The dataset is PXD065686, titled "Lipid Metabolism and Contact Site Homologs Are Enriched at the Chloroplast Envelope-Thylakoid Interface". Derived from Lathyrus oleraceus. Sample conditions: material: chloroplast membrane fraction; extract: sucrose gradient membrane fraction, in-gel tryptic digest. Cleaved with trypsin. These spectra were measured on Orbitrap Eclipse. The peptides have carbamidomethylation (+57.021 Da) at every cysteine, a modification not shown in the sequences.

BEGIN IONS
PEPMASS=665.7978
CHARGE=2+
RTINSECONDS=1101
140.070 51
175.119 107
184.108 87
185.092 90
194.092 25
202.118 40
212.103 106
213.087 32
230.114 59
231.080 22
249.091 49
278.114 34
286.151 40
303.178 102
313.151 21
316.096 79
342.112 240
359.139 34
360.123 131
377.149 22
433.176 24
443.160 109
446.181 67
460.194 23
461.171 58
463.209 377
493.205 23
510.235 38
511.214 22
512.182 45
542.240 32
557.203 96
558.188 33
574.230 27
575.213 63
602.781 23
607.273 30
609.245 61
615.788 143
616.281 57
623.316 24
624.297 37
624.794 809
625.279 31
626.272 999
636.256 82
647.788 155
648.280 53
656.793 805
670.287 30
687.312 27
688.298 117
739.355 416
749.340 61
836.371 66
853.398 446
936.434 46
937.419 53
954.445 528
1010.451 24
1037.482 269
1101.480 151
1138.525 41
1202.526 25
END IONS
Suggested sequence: QTM[Oxidation]TNIYCQR, high, 99%
Monoisotopic mass: 1329.5806 Da
Precursor error: +0.4 ppm
Matched intensity: 68%
Protein match: ATP-dependent Clp protease proteolytic subunit (clpP, A0A0F6NG99)
Organism: Pisum sativum
Neutral mass: 1329.581 Da
Peak annotations: 175.119: y1 +R; 303.178: y2 +Q; 463.209: y3 +C; 626.272: y4 +Y; 739.355: y5 +I; 853.398: y6 +N; 954.445: y7 +T; 1101.480: y8 +M[Oxidation]; 1202.526: y9 +T; 230.114: b2 +QT; 377.149: b3 +M[Oxidation]; 286.151: y2-NH3; 446.181: y3-NH3; 609.245: y4-NH3; 836.371: y6-NH3; 936.434: y7-H2O; 937.419: y7-NH3; 1037.482: y8-CH4SO; 542.240: y8-H2O++; 1138.525: y9-CH4SO; 212.103: b2-H2O; 213.087: b2-NH3; 313.151: b3-CH4SO; 359.139: b3-H2O; 360.123: b3-NH3; 461.171: b4-NH3; 574.230: b5-H2O; 575.213: b5-NH3; 687.312: b6-H2O; 688.298: b6-NH3; 202.118: a2; 656.793: parent-H2O++; 231.080: internal-TM[Oxidation]-H2O; 249.091: internal-TM[Oxidation]